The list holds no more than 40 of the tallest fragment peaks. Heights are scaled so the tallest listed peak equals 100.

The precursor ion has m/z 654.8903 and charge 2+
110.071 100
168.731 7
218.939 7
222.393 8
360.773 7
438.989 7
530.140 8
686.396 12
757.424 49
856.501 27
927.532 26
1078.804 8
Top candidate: (+229.16)-DLVEAVAHIL
Confidence in the match: leaning
Precursor neutral mass: 1307.766 Da
Annotation: b4+ at 686.396, b5+ +A at 757.424, b6+ +V at 856.501, b7+ +A at 927.532, imm(H) at 110.071

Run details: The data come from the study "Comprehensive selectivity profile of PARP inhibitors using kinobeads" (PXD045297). Sample species: Homo sapiens. Recorded for this sample: material: lysate mix of HEK293, K-562, HepG2 cells and placenta; method: kinobeads pull-down, TMT labelled. Proteins were cut into peptides with trypsin.